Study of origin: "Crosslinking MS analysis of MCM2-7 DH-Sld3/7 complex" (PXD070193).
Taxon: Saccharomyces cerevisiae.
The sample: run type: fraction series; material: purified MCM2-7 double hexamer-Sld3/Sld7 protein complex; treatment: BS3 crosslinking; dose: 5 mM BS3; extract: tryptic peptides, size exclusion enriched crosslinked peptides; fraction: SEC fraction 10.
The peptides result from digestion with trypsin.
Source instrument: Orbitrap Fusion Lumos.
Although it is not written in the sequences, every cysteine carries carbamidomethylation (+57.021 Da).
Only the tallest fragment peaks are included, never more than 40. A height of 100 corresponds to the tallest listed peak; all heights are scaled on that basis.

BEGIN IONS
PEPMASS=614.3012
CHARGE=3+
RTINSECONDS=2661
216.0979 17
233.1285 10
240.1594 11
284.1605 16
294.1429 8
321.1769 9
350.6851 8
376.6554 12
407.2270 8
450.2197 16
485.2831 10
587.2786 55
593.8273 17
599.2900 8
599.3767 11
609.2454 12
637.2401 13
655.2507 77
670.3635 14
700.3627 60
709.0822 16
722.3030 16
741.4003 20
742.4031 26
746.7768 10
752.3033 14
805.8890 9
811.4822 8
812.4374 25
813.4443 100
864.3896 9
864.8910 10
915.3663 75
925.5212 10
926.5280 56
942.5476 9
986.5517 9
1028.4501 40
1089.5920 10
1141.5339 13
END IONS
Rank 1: KN[-17.0265]CGPDPYIIIHESSK
Confidence: 0.70
Observed mass: 1839.882 Da
Fragment ions:
- 294.1429: y5^2
- 321.1769: y3
- 350.6851: y6^2
- 376.6554: b7^2
- 407.2270: y7^2
- 450.2197: y4
- 587.2786: y5
- 593.8273: y10^2
- 637.2401: b6-H2O
- 655.2507: b6
- 700.3627: y6
- 752.3033: b7
- 813.4443: y7
- 915.3663: b8
- 926.5280: y8
- 1028.4501: b9
- 1089.5920: y9
- 1141.5339: b10